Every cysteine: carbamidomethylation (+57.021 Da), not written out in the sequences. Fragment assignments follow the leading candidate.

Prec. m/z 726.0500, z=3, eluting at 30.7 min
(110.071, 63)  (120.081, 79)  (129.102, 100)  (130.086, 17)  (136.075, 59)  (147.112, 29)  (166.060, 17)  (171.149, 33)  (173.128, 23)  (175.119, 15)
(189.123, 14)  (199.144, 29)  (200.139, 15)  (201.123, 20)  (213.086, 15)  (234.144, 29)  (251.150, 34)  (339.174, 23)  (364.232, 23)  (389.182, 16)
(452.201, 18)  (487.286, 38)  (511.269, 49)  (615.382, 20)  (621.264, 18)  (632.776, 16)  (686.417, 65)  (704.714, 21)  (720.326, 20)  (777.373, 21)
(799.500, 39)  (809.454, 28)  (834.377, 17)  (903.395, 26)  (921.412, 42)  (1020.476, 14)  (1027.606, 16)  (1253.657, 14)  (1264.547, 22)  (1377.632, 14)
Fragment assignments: y1+ = 147.112 | y2+ = 234.144 | y5+ = 487.286 | y6+ = 615.382 | y7+ = 686.417 | y8+ = 799.500 | y10+ = 1027.606 | b5+ = 621.264 | b6+ = 720.326 | b7++ = 389.182 | b8+ = 834.377 | b9+ = 921.412 | b10+ = 1020.476 | b12+ = 1264.547 | b12++ = 632.776 | b13+ = 1377.632 | y1-H2O+ = 129.102 | y1-NH3+ = 130.086 | b9-H2O+ = 903.395 | b9-H2O++ = 452.201 | prec-CH4SO+++ = 704.714 | internal-AK = 200.139
Top candidate: RTM[Oxidation]SEVGGSVEDLIAKGPVSK, 99%
Modifications: oxidation on M3; Chemical formula: C91H158N26O33S; Calculated monoisotopic mass: 2175.1205 Da; Backbone bonds with an ion: 14 of 20; Species: Homo sapiens; Precursor neutral mass: 2175.128 Da; Residues whose order the peaks leave open: R1-E5, G17-V19

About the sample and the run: Source organism: Homo sapiens. Fragmentation by HCD.